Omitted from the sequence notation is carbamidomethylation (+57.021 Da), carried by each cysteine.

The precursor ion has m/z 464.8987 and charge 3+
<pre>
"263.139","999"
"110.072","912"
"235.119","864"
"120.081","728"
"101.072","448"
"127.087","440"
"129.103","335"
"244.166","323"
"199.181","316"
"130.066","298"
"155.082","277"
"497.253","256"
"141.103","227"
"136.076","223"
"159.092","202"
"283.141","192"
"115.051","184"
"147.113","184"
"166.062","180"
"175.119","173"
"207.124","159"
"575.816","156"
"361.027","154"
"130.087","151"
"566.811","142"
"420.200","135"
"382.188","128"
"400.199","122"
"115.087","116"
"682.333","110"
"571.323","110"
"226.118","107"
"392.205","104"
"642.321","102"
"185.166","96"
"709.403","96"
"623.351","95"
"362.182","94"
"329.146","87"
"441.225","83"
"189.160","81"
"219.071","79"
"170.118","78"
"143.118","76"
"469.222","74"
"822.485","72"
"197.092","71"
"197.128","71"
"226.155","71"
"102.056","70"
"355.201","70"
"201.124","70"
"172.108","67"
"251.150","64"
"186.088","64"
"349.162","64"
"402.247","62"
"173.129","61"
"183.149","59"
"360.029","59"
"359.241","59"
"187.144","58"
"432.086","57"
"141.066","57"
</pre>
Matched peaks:
- y2, 263.139
- y3, 400.199
- y4, 497.253
- y6, 682.333
- b2, 155.082
- b3, 283.141
- b4, 469.222
- y3-H2O, 382.188
- a2, 127.087
- a4, 441.225
- int. NPH, 349.162
- int. ANPH, 420.200
- imm Q, 101.072
- imm H, 110.072
- imm F, 120.081
- imm W, 159.092
Top candidate: GPQWK[+114.0429]ANPHPF
ID confidence: 0.99
Mods: a diglycine remnant of ubiquitin on K5
Molecular formula: C65H89N19O16
Calculated monoisotopic mass: 1391.6735 Da
Intensity explained: 44%
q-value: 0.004
Organism: Homo sapiens
Observed mass: 1391.674 Da

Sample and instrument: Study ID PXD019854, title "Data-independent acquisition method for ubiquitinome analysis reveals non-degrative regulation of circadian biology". Sample from Homo sapiens. Proteins were proteolysed with trypsin. Instrument used: Q Exactive. Fragmentation used: HCD.